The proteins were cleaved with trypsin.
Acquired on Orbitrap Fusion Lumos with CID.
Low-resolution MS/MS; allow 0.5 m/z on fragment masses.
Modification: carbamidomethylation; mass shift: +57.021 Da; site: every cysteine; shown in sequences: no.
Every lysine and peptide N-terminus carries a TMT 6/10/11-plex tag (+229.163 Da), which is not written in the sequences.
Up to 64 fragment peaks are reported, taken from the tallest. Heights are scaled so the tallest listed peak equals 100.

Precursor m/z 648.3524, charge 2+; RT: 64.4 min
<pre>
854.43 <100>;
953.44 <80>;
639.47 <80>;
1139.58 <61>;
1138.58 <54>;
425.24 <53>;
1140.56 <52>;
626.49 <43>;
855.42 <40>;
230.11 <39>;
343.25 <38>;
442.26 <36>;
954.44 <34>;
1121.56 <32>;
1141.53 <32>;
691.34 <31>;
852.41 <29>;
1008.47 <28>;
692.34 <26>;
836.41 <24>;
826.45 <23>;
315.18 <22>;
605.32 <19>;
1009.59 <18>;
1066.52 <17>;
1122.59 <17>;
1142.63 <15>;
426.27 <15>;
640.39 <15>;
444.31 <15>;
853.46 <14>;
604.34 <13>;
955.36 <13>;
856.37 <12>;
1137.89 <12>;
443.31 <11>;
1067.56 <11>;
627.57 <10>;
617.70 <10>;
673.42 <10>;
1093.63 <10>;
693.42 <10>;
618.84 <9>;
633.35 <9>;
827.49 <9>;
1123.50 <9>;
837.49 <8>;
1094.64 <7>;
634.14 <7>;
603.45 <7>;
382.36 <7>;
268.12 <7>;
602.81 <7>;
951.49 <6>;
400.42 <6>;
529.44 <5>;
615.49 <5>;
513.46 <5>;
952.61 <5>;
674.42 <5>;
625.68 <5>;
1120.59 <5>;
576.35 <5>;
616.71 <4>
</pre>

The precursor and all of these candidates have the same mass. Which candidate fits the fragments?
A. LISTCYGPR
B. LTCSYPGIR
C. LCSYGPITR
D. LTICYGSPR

Candidate B. Counting the matched b and y ions gives 3 for A, 14 for B, 3 for C and 6 for D.

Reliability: 99%
Matched peaks:
m/z 315.18: a1
m/z 343.25: b1
m/z 425.24: y4-NH3
m/z 442.26: y4
m/z 443.31: y4 isotope
m/z 444.31: b2
m/z 576.35: a3
m/z 604.34: b3
m/z 605.32: y5
m/z 639.47: p-H2O^2
m/z 673.42: b4-H2O
m/z 691.34: b4
m/z 692.34: y6
m/z 693.42: y6 isotope
m/z 826.45: a5
m/z 836.41: b5-H2O
m/z 837.49: b5-H2O isotope
m/z 852.41: y7
m/z 853.46: y7 isotope
m/z 854.43: b5
m/z 855.42: b5 isotope
m/z 951.49: b6
m/z 953.44: y8
m/z 954.44: y8 isotope
m/z 1008.47: b7
m/z 1009.59: b7 isotope
m/z 1121.56: b8
m/z 1122.59: b8 isotope